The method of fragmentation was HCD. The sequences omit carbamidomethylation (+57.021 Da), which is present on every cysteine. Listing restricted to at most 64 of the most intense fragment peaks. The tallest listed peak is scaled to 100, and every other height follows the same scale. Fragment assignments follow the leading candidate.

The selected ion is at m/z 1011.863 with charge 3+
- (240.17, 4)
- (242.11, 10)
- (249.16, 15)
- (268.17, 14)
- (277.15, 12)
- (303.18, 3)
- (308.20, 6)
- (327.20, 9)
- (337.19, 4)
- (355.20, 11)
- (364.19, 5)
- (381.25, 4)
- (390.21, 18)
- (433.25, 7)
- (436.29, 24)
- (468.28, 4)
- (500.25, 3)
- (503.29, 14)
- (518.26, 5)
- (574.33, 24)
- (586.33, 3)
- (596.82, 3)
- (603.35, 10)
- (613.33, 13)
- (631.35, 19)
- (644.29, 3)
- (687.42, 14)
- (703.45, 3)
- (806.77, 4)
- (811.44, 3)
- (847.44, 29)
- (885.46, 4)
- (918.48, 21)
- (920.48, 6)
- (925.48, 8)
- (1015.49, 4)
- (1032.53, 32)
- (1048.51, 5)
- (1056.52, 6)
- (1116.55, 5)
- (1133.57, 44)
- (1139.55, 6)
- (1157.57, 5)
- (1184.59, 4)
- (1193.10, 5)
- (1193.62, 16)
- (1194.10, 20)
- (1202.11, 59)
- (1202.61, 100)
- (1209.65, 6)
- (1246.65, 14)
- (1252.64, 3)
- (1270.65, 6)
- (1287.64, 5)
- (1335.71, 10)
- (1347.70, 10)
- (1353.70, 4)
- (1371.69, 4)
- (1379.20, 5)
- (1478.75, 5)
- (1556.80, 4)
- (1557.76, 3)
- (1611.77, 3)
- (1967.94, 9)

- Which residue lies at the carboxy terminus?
  R, that is, arginine.

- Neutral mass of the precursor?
  It comes to 3032.567 Da, via (m/z − 1.00728) × 3.

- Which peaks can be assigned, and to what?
    303.18 y(2)+
  390.21 y(3)+
  503.29 y(4)+
  574.33 y(5)+
  687.42 y(6)+
  847.44 y(7)+
  918.48 y(8)+
  1032.53 y(9)+
  1133.57 y(10)+
  1246.65 y(11)+
  1347.70 y(12)+
  1478.75 y(13)+
  1967.94 y(17)+
  1048.51 y(18)++
  1202.11 y(21)++
  1335.71 y(24)++
  1379.20 y(25)++
  277.15 b(2)+
  364.19 b(3)+
  518.26 b(5)+
  631.35 b(6)+
  1015.49 y(9)-NH3+
  1116.55 y(10)-NH3+
  1193.10 y(21)-H2O++
  1193.62 y(21)-NH3++
  500.25 b(5)-H2O+
  613.33 b(6)-H2O+
  885.46 b(16)-H2O++
  249.16 a(2)+
  603.35 a(6)+
  242.11 internal-SPG
  268.17 internal-PGL
  308.20 internal-LPP
  355.20 internal-SPGL
  436.29 internal-PPIK
  1202.61 y(21)++ isotope

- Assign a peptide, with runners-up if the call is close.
  LYSPGLPPIKPNYDMTLTNACIALSQR
Estimated confidence: firm

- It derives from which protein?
  Leukotriene A-4 hydrolase (LTA4H, P09960), residues 449 to 475.

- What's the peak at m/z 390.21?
  The peak at m/z 390.21 is y(3)+: the last 3 residues (SQR), charge 1+.

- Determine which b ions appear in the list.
  b2, b3, b5 and b6.

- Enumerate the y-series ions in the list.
  y2, y3, y4, y5, y6, y7, y8, y9, y10, y11, y12, y13, y17, y18, y21, y24 and y25.